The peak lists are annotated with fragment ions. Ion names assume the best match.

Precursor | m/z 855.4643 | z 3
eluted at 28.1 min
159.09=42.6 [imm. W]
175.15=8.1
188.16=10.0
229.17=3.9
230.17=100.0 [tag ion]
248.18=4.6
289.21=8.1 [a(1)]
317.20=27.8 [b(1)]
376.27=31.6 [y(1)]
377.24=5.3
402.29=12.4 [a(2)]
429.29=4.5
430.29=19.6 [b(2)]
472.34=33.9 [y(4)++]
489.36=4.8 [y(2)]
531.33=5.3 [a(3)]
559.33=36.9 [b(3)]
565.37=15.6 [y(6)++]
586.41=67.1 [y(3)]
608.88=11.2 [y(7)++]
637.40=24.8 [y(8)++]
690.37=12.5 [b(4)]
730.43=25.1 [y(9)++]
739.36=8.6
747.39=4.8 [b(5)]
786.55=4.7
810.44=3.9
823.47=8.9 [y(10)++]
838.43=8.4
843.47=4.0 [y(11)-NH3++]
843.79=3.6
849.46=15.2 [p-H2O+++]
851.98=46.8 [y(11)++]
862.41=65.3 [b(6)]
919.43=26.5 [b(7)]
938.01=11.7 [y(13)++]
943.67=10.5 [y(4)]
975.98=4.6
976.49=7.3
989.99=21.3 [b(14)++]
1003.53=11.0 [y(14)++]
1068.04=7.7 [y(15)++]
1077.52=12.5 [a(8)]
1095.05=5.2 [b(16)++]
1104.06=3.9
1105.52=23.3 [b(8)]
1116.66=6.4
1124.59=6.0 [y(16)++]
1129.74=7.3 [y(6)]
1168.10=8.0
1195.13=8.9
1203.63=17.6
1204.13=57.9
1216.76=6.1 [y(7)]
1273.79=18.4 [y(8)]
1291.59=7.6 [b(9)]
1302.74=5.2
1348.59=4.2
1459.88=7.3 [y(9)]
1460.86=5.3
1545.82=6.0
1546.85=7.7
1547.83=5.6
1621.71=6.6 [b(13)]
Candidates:
1. [TMT6plex]-SIEMGDGWWGSGEK[TMT6plex]PLK[TMT6plex]: very strong
Mods: a TMT 6/10/11-plex tag on the N-terminus, a TMT 6/10/11-plex tag on K14 and a TMT 6/10/11-plex tag on K17
Elemental formula: C108[13C]12H185N24[15N]3O32S
Error: -0.1 ppm
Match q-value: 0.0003
Taxon: Gallus gallus

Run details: Sample origin: Gallus gallus. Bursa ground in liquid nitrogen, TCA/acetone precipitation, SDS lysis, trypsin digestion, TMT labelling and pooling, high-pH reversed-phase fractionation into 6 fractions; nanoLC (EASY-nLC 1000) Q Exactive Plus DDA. Experimental condition: strain: specific-pathogen-free chicken; material: bursa of Fabricius; fraction: 5. The peptides come from proteins digested with trypsin. Fragmentation was carried out by HCD, with Q Exactive Plus as the instrument.